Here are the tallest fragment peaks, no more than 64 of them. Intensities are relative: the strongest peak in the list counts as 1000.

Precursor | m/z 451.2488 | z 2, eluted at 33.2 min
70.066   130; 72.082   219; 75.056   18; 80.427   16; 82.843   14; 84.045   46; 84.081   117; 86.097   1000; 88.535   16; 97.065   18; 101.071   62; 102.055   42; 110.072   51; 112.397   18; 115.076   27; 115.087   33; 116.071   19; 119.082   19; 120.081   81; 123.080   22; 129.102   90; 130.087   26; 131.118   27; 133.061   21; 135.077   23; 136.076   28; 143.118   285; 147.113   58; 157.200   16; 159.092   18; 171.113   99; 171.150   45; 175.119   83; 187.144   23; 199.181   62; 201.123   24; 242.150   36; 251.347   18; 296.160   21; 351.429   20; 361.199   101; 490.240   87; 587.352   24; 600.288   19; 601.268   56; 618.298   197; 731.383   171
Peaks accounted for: {"86.097": "imm(L/I)", "143.118": "a2", "618.298": "y4", "731.383": "y5", "361.199": "y2", "171.113": "b2", "490.240": "y3", "175.119": "y1", "101.071": "imm(Q)", "601.268": "y4-NH3", "84.045": "imm(E-H2O)", "102.055": "imm(E)", "242.150": "int(LQ)", "600.288": "y4-H2O", "159.092": "imm(W)"}
Proposed peptides: {"GLLQEWR": "99%"}
PTMs: none
Formula: C41H64N12O11
Monoisotopic mass: 900.4818 Da
Protein's organism: Anaerostipes caccae
Measured neutral mass: 900.483 Da
Order not fixed by the main ion series: G1-L2

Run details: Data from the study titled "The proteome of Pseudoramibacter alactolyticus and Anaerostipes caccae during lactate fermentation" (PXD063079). Species in the dataset: Anaerostipes caccae and Pseudoramibacter alactolyticus. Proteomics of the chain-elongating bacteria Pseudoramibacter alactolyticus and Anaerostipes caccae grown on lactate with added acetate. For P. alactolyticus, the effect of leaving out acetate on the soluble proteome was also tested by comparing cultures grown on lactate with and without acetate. Experimental condition: material: cells; time: mid-exponential phase. Proteolytic enzyme: trypsin. Precursors were fragmented using HCD; instrument: Q Exactive.